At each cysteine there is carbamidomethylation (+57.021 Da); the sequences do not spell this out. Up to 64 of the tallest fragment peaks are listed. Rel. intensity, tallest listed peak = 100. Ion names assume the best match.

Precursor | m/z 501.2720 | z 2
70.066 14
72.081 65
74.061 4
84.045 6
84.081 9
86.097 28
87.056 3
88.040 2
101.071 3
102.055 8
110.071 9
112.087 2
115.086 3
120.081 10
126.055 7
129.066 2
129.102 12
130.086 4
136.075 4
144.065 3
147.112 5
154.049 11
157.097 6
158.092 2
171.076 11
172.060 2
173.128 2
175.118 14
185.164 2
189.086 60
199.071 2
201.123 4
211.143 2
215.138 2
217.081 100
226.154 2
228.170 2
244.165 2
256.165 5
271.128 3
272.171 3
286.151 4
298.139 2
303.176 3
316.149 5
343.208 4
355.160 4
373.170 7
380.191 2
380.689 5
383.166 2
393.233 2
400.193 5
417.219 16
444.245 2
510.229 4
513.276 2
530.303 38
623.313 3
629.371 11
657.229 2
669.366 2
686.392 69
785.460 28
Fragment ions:
y1: 175.118
y2: 303.176
y3: 417.219
y4: 530.303
y5: 629.371
y6: 686.392
y7: 785.460
y7++: 393.233
b2: 217.081
b3: 316.149
b4: 373.170
y1-NH3: 158.092
y2-NH3: 286.151
y3-NH3: 400.193
y4-NH3: 513.276
y6-NH3: 669.366
b2-H2O: 199.071
b3-H2O: 298.139
b4-H2O: 355.160
a2: 189.086
int VG-CO: 129.102
int VG: 157.097
int VGV: 256.165
imm(V): 72.081
imm(E-H2O): 84.045
imm(L/I): 86.097
imm(N): 87.056
imm(Q): 101.071
imm(E): 102.055
imm(R-NH3): 112.087
Top hit: SEVGVINQR
P(correct): 0.99
Modified residues: none
Chemical formula: C41H72N14O15
Theoretical neutral mass: 1000.5302 Da
Mass error: -0.7 ppm
Protein: Desmoplakin b (LOC115591463, A0A671W225)
Location: 839-847
Protein's organism: Sparus aurata
Measured neutral mass: 1000.529 Da
Stretches of unproven order: S1-E2

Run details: The origin of the sample is Sparus aurata. Recorded for this sample: material: skin mucus; treatment: hypoxia. The protease here was trypsin. The measurements were made on Q Exactive.